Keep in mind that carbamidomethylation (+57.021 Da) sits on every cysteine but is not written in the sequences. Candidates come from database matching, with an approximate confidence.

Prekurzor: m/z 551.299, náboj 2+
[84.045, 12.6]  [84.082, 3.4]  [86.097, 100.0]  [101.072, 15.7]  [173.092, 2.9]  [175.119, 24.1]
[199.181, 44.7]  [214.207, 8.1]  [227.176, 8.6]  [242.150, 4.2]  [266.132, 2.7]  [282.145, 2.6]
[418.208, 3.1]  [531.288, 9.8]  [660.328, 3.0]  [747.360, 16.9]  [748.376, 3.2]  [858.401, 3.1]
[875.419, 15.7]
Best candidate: LIQSEIQDR
Confidence in the match: 99%
Modified residues: none | Chemical formula: C46H80N14O17 | Matched intensity: 92% | Observed mass: 1100.583 Da | Order not fixed by the main ion series: Q7-D8
Fragment assignments:
m/z 84.045: immonium E-H2O
m/z 86.097: immonium L/I
m/z 101.072: immonium Q
m/z 175.119: y1
m/z 199.181: a2
m/z 227.176: b2
m/z 242.150: internal IQ
m/z 418.208: y3
m/z 531.288: y4
m/z 660.328: y5
m/z 747.360: y6
m/z 858.401: y7-NH3
m/z 875.419: y7

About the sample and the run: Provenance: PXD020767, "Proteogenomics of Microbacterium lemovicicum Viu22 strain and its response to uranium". The sample originates from Microbacterium sp. LEw-1055. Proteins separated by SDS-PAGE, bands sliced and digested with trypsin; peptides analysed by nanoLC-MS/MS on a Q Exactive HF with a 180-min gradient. Sample details: strain: Viu22. Cleavage enzyme: trypsin. The mass spectrometer was Q Exactive HF.